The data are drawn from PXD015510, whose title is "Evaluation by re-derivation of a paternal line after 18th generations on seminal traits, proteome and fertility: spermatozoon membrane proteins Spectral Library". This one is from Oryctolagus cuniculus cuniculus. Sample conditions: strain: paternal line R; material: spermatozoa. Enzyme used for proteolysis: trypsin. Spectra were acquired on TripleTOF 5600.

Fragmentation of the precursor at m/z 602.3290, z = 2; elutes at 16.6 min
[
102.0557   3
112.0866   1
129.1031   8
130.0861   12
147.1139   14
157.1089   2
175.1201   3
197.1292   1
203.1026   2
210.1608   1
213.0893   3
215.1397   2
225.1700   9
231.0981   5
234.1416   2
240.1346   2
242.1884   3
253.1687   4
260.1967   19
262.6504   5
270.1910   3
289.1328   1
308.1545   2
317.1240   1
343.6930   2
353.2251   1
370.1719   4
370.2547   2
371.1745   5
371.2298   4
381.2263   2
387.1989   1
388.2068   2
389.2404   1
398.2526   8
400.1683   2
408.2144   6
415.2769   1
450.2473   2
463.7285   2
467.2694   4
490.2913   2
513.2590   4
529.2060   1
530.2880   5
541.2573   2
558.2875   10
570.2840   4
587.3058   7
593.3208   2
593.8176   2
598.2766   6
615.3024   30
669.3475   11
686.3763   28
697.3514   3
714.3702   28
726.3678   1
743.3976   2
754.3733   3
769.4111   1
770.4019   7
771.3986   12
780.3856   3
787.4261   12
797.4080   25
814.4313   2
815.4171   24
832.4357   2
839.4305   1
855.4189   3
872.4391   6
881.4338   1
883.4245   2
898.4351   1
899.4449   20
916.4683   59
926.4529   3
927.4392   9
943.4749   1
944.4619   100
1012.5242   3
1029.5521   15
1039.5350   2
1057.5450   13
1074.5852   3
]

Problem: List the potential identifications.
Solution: RLQC[Carbamidomethyl]GVTEIK
How sure: 0.99

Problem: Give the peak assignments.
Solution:
  147.11 y1
  260.20 y2
  389.24 y3
  490.29 y4
  270.19 b2
  398.25 b3
  558.29 b4
  615.30 b5
  308.15 b5(2+)
  714.37 b6
  815.42 b7
  408.21 b7(2+)
  944.46 b8
  1057.55 b9
  129.10 y1-18
  130.09 y1-17
  242.19 y2-18
  371.23 y3-18
  916.47 y8-18
  1029.55 y9-18
  253.17 b2-17
  381.23 b3-17
  541.26 b4-17
  598.28 b5-17
  697.35 b6-17
  797.41 b7-18
  926.45 b8-18
  927.44 b8-17
  463.73 b8-18(2+)
  1039.54 b9-18
  370.25 a3
  530.29 a4
  587.31 a5
  686.38 a6
  787.43 a7
  593.32 p-18(2+)
  593.82 p-17(2+)
  203.10 TE-28 internal
  231.10 TE internal
  102.06 immonium E
  112.09 immonium R-17

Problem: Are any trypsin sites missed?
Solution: 1 missed: after R1.

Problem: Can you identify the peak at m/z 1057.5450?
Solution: m/z 1057.5450 = b9; the first 9 residues (RLQCGVTEI), charge 1+.